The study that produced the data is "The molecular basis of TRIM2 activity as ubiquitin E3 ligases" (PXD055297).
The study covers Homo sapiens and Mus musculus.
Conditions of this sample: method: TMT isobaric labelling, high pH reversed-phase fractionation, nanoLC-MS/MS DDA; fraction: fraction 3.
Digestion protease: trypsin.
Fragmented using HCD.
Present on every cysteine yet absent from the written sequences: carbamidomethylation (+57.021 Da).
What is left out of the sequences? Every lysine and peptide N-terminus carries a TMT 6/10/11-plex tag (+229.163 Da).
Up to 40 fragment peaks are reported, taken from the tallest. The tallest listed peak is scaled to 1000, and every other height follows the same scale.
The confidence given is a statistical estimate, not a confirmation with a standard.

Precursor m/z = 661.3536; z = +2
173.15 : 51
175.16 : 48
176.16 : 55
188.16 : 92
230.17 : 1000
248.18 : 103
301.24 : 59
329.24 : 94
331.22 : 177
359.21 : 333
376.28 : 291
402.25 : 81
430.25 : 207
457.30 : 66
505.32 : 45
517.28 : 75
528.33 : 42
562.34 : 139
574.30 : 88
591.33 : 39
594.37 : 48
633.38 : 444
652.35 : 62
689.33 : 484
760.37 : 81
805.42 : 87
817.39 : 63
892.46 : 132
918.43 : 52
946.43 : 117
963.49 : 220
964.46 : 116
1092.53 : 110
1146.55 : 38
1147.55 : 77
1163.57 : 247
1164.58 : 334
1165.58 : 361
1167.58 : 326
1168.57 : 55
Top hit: EASGDAGEK, 0.99
Matched intensity: 64%; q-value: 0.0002; From protein: Nucleolar RNA helicase 2 (Ddx21, Q9JIK5); Observed mass: 1320.693 Da; Order not fixed by the main ion series: none
Annotated peaks:
whole tag: 230.17
b_5+: 689.33
y_4+: 633.38
b_1+: 359.21
y_1+: 376.28
y_8+: 963.49
b_2+: 430.25
a_1+: 331.22
y_3+: 562.34
y_7+: 892.46
b_8+: 946.43
b_4+: 574.30
y_6+: 805.42
a_2+: 402.25
b_6+: 760.37
b_3+: 517.28
b_7+: 817.39
precursor-H2O++: 652.35
a_8+: 918.43
y_2+: 505.32